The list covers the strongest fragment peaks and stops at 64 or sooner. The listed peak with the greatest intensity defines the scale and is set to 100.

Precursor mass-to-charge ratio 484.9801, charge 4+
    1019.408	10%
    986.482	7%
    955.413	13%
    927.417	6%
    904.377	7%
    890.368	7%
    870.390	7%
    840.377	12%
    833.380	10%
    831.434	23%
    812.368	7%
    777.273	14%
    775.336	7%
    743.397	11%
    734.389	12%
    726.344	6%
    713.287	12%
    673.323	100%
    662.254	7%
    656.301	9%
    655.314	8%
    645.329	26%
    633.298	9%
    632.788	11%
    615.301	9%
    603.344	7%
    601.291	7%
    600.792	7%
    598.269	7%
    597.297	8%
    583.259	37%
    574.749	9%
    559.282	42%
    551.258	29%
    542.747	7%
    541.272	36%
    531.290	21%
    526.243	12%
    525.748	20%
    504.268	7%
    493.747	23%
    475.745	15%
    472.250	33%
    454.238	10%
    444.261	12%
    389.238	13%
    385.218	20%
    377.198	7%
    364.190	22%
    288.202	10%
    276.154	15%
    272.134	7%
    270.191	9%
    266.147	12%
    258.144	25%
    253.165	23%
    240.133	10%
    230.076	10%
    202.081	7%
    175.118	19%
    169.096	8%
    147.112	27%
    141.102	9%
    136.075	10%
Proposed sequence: LRDSSNVDNEM(ox)RDIEK - very strong, 99%
Mods: oxidation on M11 | Theoretical neutral mass: 1935.8956 Da | Backbone bonds with an ion: 11 of 15 | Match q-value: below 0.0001 | Protein: SLC2A13 (MEDL_59130, A0A8S3UT14) | Residues: 225-240 | Order not fixed by the main ion series: L1-R2, N9-R12
Ions assigned: 147.112 = y1 +K, 276.154 = y2 +E, 389.238 = y3 +I, 504.268 = y4 +D, 525.748 = y8^2, 583.259 = y9^2 +D, 632.788 = y10^2 +V, 270.191 = b2 +LR, 385.218 = b3 +D, 472.250 = b4 +S, 559.282 = b5 +S, 673.323 = b6 +N, 258.144 = y2-H2O, 743.397 = y6-CH4SO, 986.482 = y8-CH4SO, 493.747 = y8-CH4SO^2, 551.258 = y9-CH4SO^2, 574.749 = y9-NH3^2, 600.792 = y10-CH4SO^2, 253.165 = b2-NH3, 454.238 = b4-H2O, 541.272 = b5-H2O, 655.314 = b6-H2O, 656.301 = b6-NH3, 870.390 = b8-NH3, 531.290 = a5, 645.329 = a6, 202.081 = int. SN, 230.076 = int. DN, 272.134 = int. RD, 601.291 = y10-CH4SO^2 isotope

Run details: The sample was prepared from Mytilus edulis. Sample details: material: digestive gland mitochondria; extract: phosphoprotein enrichment; treatment: normoxic control. The sample was digested using trypsin. Spectrometer: Q Exactive.